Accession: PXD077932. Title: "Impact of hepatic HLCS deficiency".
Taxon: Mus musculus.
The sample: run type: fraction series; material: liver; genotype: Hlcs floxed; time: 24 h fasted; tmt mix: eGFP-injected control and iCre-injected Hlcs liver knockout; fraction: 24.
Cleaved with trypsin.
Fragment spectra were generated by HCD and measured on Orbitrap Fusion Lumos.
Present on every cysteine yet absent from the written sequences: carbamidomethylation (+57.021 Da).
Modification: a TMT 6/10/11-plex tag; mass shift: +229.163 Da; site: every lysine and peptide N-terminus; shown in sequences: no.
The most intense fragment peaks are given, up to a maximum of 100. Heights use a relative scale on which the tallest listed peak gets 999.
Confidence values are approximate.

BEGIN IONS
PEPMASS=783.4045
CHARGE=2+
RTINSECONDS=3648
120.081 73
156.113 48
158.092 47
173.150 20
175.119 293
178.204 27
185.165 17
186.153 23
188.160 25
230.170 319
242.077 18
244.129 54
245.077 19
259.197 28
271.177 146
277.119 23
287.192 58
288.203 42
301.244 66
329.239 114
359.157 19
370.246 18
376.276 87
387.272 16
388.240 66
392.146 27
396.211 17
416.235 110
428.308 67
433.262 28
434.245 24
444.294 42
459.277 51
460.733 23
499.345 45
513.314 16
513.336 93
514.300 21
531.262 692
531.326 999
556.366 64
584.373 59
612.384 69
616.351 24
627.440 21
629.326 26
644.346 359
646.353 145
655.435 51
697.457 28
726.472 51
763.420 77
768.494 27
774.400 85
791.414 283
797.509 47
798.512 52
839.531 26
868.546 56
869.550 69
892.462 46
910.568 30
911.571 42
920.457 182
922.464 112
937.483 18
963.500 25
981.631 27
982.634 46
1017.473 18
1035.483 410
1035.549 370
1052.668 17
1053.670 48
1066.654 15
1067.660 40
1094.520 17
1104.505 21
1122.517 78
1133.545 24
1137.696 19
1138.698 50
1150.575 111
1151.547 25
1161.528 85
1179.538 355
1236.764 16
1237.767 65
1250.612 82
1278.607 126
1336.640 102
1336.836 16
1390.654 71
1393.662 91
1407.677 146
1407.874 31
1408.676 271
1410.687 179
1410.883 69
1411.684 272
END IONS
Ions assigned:
| m/z | ion |
|---|---|
| 175.119 | y1 |
| 288.203 | y2 |
| 387.272 | y3 |
| 444.294 | y4 |
| 531.326 | y5 |
| 646.353 | y6 |
| 922.464 | y8 |
| 1035.549 | y9 |
| 1150.575 | y10 |
| 287.192 | b1 |
| 416.235 | b2 |
| 531.262 | b3 |
| 644.346 | b4 |
| 791.414 | b5 |
| 920.457 | b6 |
| 1035.483 | b7 |
| 1122.517 | b8 |
| 1179.538 | b9 |
| 1278.607 | b10 |
| 158.092 | y1-NH3 |
| 271.177 | y2-NH3 |
| 370.246 | y3-NH3 |
| 513.314 | y5-H2O |
| 514.300 | y5-NH3 |
| 629.326 | y6-NH3 |
| 1133.545 | y10-NH3 |
| 1017.473 | b7-H2O |
| 1104.505 | b8-H2O |
| 1161.528 | b9-H2O |
| 259.197 | a1 |
| 388.240 | a2 |
| 616.351 | a4 |
| 763.420 | a5 |
| 892.462 | a6 |
| 1094.520 | a8 |
| 1151.547 | a9 |
| 1250.612 | a10 |
| 774.400 | parent-H2O(2+) |
| 244.129 | SGV internal |
| 245.077 | ED internal |
| 277.119 | FE internal |
| 359.157 | DSGV internal |
| 392.146 | FED internal |
| 120.081 | imm(F) |
| 230.170 | tag ion |
Match: GEDLFEDSGVIR
Assignment confidence: 99%
Formula: C65[13C]4H109N16[15N]O24 | Theoretical neutral mass: 1564.7936 Da | Error: +0.5 ppm | Matched intensity: 66% | Bonds covered: 11 of 11 | Protein: Peptidyl-prolyl cis-trans isomerase FKBP5 (Fkbp5, Q64378) | Position in protein: 139-150 | Neutral mass: 1564.794 Da
Another precursor seems to contribute: VVAGVAAALAHK (2+), giving y1 376.276, b2 428.308, b3 499.345, y2 513.336, b4 556.366, y3 584.373, b5 655.435, y4 697.457, b6 726.472, y5 768.494, b7 797.509, y6 839.531, b8 868.546, y7 910.568, b9 981.631, b10 1052.668, y9 1066.654, y10 1137.696, y11 1236.764